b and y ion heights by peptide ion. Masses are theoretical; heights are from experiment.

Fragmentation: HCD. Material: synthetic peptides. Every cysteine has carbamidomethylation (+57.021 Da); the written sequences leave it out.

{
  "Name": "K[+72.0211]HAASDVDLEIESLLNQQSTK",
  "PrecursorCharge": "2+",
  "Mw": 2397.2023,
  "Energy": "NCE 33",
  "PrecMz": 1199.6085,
  "productMz": [147.113, 335.193, 338.182, 409.219, 463.251, 480.257, 567.289, 591.310, 626.314, 682.315, 705.353, 734.352, 781.384, 818.437, 896.411, 931.521, 1009.495, 1018.553, 1099.550, 1138.537, 1147.595, 1251.622, 1260.679, 1380.664, 1389.722, 1467.696, 1502.806, 1580.780, 1617.833, 1716.901, 1918.960],
  "intensity": [5, 11, 100, 39, 6, 14, 6, 6, 4, 16, 19, 3, 10, 16, 15, 7, 8, 13, 3, 19, 9, 7, 6, 5, 5, 3, 5, 4, 6, 4, 4],
  "ion": ["y1", "y3", "b2", "b3", "y4", "b4", "b5", "y5", "b11^2", "b6", "y6", "b13^2", "b7", "y7", "b8", "y8", "b9", "y9", "y20^2", "b10", "y10", "b11", "y11", "b12", "y12", "b13", "y13", "b14", "y14", "y15", "y17"]
}

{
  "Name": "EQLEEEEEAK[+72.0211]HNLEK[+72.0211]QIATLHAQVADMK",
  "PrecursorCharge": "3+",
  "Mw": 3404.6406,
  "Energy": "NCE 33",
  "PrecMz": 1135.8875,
  "productMz": [147.113, 258.108, 278.153, 371.193, 393.180, 450.224, 464.217, 500.235, 557.290, 563.286, 592.808, 629.278, 649.350, 691.344, 713.380, 758.320, 762.381, 813.438, 826.376, 887.363, 890.897, 899.440, 990.955, 1012.524, 1016.405, 1054.985, 1060.052, 1087.443, 1111.527, 1113.572, 1160.110, 1184.609, 1195.628, 1260.150, 1297.693, 1324.671, 1358.159, 1389.192, 1422.188, 1424.618, 1425.752, 1453.714, 1471.723, 1518.235, 1538.661, 1564.755, 1574.777, 1625.868, 1651.745, 1754.911, 1780.787, 1867.995, 1982.038],
  "intensity": [27, 100, 77, 19, 17, 11, 30, 13, 8, 21, 6, 9, 7, 18, 5, 6, 57, 9, 3, 5, 3, 78, 9, 31, 6, 4, 20, 4, 4, 49, 14, 79, 12, 6, 34, 11, 5, 14, 4, 6, 18, 13, 3, 12, 4, 6, 14, 12, 9, 9, 15, 6, 3],
  "ion": ["y1", "b2", "y2", "b3", "y3", "y8^2", "y4", "b4", "y10^2", "y5", "y11^2", "b5", "y12^2", "y6", "y13^2", "b6", "y7", "y14^2", "b13^2", "b7", "b14^2", "y8", "b15^2", "y9", "b8", "b16^2", "y18^2", "b9", "b17^2", "y10", "y19^2", "y11", "y20^2", "y21^2", "y12", "y22^2", "b22^2", "y23^2", "b23^2", "b11", "y13", "y24^2", "b24^2", "y25^2", "b12", "b26^2", "y26^2", "y14", "b13", "y15", "b14", "y16", "y17"]
}

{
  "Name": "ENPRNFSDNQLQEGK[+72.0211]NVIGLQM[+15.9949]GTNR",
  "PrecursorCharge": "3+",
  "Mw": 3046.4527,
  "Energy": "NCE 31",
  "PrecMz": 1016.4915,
  "productMz": [175.119, 289.162, 390.210, 423.199, 447.231, 497.247, 503.261, 537.734, 594.266, 601.763, 722.325, 722.334, 758.358, 835.409, 892.431, 972.446, 987.507, 1005.515, 1021.980, 1074.460, 1078.522, 1104.583, 1145.558, 1202.518, 1218.626, 1418.742, 1443.661, 1475.763, 1572.704, 1604.806, 1629.725],
  "intensity": [37, 4, 15, 7, 16, 9, 1, 4, 27, 20, 35, 35, 7, 4, 100, 11, 3, 93, 6, 6, 9, 28, 3, 9, 21, 2, 5, 14, 2, 4, 13],
  "ion": ["y1", "y2", "y3", "b7^2", "y4", "b4", "y9^2", "b9^2", "y5", "b10^2", "y6", "b12^2", "b6", "y7", "y8", "b16^2", "y17^2", "y9", "b17^2", "b9", "b18^2", "y10", "y20^2", "b10", "y11", "y12", "b12", "y13", "b13", "y14", "b14"]
}

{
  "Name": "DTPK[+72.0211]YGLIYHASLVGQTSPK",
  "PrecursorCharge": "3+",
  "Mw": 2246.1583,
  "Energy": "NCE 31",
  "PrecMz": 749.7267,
  "productMz": [147.113, 217.082, 244.166, 314.135, 331.198, 339.161, 424.213, 432.245, 514.251, 562.807, 617.325, 644.338, 716.394, 785.933, 829.478, 867.465, 916.510, 960.504, 987.547, 1002.507, 1016.049, 1124.606, 1287.669, 1400.753, 1733.922],
  "intensity": [100, 22, 41, 2, 12, 6, 4, 6, 2, 7, 42, 59, 12, 5, 10, 46, 22, 4, 28, 1, 24, 9, 64, 8, 2],
  "ion": ["y1", "b2", "y2", "b3", "y3", "b5^2", "b7^2", "y4", "b4", "y11^2", "y6", "y12^2", "y7", "y15^2", "y8", "y16^2", "y9", "b8", "y10", "b18^2", "y18^2", "y11", "y12", "y13", "y16"]
}

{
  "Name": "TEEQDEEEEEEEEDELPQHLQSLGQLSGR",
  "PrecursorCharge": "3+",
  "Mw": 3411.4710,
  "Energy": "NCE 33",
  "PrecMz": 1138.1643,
  "productMz": [175.119, 231.098, 232.140, 319.172, 360.140, 598.331, 617.337, 710.886, 730.421, 767.428, 817.453, 861.311, 945.511, 953.984, 1058.595, 1083.027, 1147.548, 1195.654, 1276.591, 1341.112, 1420.766],
  "intensity": [36, 74, 9, 19, 22, 17, 24, 54, 15, 12, 37, 13, 49, 15, 44, 11, 14, 29, 13, 18, 100],
  "ion": ["y1", "b2", "y2", "y3", "b3", "y11^2", "y6", "y13^2", "y7", "y14^2", "y8", "b7", "y9", "y17^2", "y10", "y19^2", "y20^2", "y11", "y22^2", "y23^2", "y13"]
}

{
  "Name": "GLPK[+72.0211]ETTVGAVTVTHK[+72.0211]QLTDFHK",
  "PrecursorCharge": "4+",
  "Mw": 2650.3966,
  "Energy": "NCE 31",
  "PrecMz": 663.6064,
  "productMz": [147.113, 171.113, 268.166, 284.172, 349.690, 409.216, 431.240, 449.748, 468.282, 475.921, 509.604, 542.626, 546.267, 597.324, 613.320, 618.335, 647.315, 698.372, 713.378, 760.399, 763.902, 782.422, 799.420, 813.436, 827.771, 848.954, 877.465, 888.457, 898.488, 926.999, 955.509, 977.523, 1026.547, 1053.576, 1088.573, 1092.568, 1225.632, 1226.663, 1326.680, 1526.796],
  "intensity": [31, 68, 1, 16, 1, 4, 29, 5, 10, 5, 2, 1, 17, 19, 29, 21, 56, 11, 32, 15, 79, 2, 17, 39, 42, 22, 100, 5, 3, 3, 13, 6, 8, 1, 21, 7, 22, 1, 12, 2],
  "ion": ["y1", "b2", "b3", "y2", "b6^2", "y9^3", "y3", "b8^2", "b4", "y11^3", "y12^3", "y13^3", "y4", "b5", "y9^2", "y16^3", "y5", "b6", "y11^2", "y6", "y12^2", "b15^2", "b7", "y13^2", "y21^3", "y14^2", "y15^2", "y7", "b8", "y16^2", "b9", "y17^2", "b10", "b19^2", "y8", "y19^2", "y9", "b12", "y10", "y12"]
}

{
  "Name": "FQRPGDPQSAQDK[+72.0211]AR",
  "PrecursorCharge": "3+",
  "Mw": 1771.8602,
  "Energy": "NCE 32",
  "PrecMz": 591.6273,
  "productMz": [175.119, 246.156, 276.134, 281.153, 345.182, 351.172, 380.701, 399.698, 424.217, 432.235, 446.272, 463.728, 507.244, 529.288, 536.773, 542.762, 561.299, 671.323, 689.358, 701.337, 749.374, 760.395, 798.389, 813.403, 847.427, 926.448, 975.485, 1013.480, 1072.538, 1084.517],
  "intensity": [79, 11, 16, 2, 20, 12, 18, 6, 4, 20, 15, 27, 20, 2, 4, 49, 25, 4, 38, 100, 6, 42, 9, 45, 50, 17, 5, 1, 2, 10],
  "ion": ["y1", "y2", "b2", "y4^2", "y5^2", "b6^2", "y6^2", "b7^2", "y7^2", "b3", "y3", "b8^2", "b9^2", "b4", "y9^2", "b10^2", "y4", "y12^2", "y5", "b6", "y13^2", "y6", "b7", "y14^2", "y7", "b8", "y8", "b9", "y9", "b10"]
}

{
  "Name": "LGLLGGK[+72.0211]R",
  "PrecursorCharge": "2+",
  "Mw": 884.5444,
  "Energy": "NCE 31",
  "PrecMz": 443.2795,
  "productMz": [171.113, 175.119, 284.197, 301.685, 375.235, 386.737, 397.281, 432.257, 489.278, 511.324, 602.362, 715.446, 772.468],
  "intensity": [21, 18, 34, 6, 1, 1, 2, 7, 100, 1, 61, 10, 32],
  "ion": ["b2", "y1", "b3", "y5^2", "y2", "y7^2", "b4", "y3", "y4", "b6", "y5", "y6", "y7"]
}

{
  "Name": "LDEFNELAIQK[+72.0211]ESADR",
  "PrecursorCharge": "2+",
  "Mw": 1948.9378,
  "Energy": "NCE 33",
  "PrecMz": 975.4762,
  "productMz": [175.119, 229.118, 358.161, 448.215, 577.258, 777.374, 888.420, 905.432, 1018.516, 1089.553, 1202.638, 1331.680],
  "intensity": [100, 60, 32, 44, 25, 30, 24, 37, 61, 61, 31, 18],
  "ion": ["y1", "b2", "b3", "y4", "y5", "y6", "b15^2", "y7", "y8", "y9", "y10", "y11"]
}

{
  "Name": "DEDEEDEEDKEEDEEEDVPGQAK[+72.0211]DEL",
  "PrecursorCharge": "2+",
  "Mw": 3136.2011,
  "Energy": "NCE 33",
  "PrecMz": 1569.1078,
  "productMz": [245.077, 489.146, 576.288, 929.457, 1363.466],
  "intensity": [6, 6, 8, 100, 5],
  "ion": ["b2", "b4", "y4", "y8", "b11"]
}

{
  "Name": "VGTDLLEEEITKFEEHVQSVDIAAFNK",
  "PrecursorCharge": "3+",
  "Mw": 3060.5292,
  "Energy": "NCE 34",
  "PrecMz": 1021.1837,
  "productMz": [147.113, 157.097, 240.134, 258.145, 261.156, 373.172, 408.224, 479.261, 486.256, 550.298, 599.340, 663.382, 664.851, 664.852, 728.383, 729.373, 778.409, 857.425, 867.428, 867.428, 877.478, 931.476, 935.957, 964.510, 982.000, 985.491, 986.468, 1038.542, 1049.521, 1092.568, 1099.552, 1103.063, 1142.571, 1167.584, 1191.637, 1200.084, 1200.599, 1232.106, 1256.626, 1288.648, 1327.663, 1328.694, 1328.696, 1402.703, 1457.738, 1475.763, 1481.738, 1586.781, 1604.805, 1733.848, 1733.849, 1861.944],
  "intensity": [34, 35, 11, 22, 100, 75, 76, 78, 53, 59, 17, 51, 14, 14, 15, 8, 43, 11, 15, 15, 13, 17, 20, 55, 21, 17, 20, 15, 18, 67, 9, 20, 9, 26, 42, 30, 57, 43, 12, 47, 12, 37, 37, 6, 30, 9, 6, 22, 9, 26, 26, 5],
  "ion": ["y1", "b2", "y4^2", "b3", "y2", "b4", "y3", "y4", "b5", "y5", "b6", "y6", "b12^2", "y12^2", "b7", "y13^2", "y7", "b8", "b15^2", "y15^2", "y8", "y16^2", "b16^2", "y9", "y17^2", "b17^2", "b9", "y18^2", "b18^2", "y10", "b10", "y19^2", "b20^2", "y20^2", "y11", "b21^2", "b11", "y21^2", "b22^2", "y22^2", "b24^2", "b12", "y12", "y24^2", "y13", "b13", "y26^2", "y14", "b14", "b15", "y15", "y16"]
}